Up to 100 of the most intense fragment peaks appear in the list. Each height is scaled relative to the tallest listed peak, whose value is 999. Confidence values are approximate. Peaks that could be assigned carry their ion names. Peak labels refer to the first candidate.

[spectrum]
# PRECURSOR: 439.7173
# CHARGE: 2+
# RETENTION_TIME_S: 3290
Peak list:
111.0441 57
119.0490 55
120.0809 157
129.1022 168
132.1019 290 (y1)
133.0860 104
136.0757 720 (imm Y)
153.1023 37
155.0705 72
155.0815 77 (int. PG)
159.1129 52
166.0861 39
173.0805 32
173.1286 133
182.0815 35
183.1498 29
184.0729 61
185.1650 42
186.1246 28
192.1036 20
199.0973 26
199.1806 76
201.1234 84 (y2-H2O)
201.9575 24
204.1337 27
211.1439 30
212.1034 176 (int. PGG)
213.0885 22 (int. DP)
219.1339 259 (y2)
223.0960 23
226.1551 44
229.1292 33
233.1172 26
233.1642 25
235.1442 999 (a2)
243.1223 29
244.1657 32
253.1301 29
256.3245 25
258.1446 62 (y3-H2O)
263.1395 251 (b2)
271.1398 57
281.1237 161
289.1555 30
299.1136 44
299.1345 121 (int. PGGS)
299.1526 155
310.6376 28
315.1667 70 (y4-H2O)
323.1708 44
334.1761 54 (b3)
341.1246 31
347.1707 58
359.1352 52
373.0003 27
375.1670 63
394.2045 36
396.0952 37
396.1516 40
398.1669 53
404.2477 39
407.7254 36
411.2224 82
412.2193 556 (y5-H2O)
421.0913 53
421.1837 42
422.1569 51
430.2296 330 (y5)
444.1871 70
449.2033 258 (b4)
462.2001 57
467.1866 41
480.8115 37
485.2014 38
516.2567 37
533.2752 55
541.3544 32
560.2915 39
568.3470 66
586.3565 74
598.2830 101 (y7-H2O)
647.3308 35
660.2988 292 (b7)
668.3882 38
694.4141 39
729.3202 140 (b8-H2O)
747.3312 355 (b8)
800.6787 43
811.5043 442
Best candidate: YVADPGGSL, 98%
PTMs: none | Calculated monoisotopic mass: 877.4181 Da | Bond coverage: 5 of 8 | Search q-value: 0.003 | Protein: Zinc finger and BTB domain-containing protein 38 (ZBTB38, Q8NAP3) | Position in protein: 794-802

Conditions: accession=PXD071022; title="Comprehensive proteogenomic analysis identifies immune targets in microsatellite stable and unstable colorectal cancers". Organism(s): Homo sapiens. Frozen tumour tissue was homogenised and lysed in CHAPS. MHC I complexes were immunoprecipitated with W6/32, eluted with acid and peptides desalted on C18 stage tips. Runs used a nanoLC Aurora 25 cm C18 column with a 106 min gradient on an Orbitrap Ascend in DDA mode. Sample conditions: material: primary tumor tissue (colon); clinical group: gastrointestinal stromal tumor; extract: HLA class I peptides (W6/32 immunoprecipitation). The spectra come from peptides that were not subjected to protease digestion. The instrument used was Orbitrap Ascend.